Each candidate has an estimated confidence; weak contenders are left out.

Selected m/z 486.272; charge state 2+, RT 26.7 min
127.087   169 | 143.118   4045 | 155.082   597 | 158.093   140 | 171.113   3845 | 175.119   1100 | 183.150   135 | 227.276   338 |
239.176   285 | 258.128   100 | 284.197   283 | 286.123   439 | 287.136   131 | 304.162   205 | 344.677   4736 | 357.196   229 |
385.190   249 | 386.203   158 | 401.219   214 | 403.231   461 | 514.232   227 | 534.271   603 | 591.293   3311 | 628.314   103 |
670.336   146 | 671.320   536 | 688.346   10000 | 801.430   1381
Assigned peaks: 127.087 (int(PG-CO)) | 143.118 (a2) | 155.082 (int(PG)) | 158.093 (y1-NH3) | 171.113 (b2) | 175.119 (y1) | 284.197 (b3) | 286.123 (int(PGM)) | 287.136 (y2-NH3) | 304.162 (y2) | 344.677 (y6 2+) | 385.190 (int(PGMV)) | 386.203 (y3-NH3) | 401.219 (y7 2+) | 403.231 (y3) | 514.232 (int(PGMVE)) | 534.271 (y4) | 591.293 (y5) | 670.336 (y6-H2O) | 671.320 (y6-NH3) | 688.346 (y6) | 801.430 (y7)
Best hit: AVLPGMVER
Est. probability: 99%
Also possible: none found
Theoretical neutral mass: 970.5270 Da | Explained intensity: 97% | Bond coverage: 7 of 8 | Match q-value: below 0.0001 | Residues whose order the peaks leave open: A1-V2

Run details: For digestion, trypsin was used. Note that fragmentation was by HCD.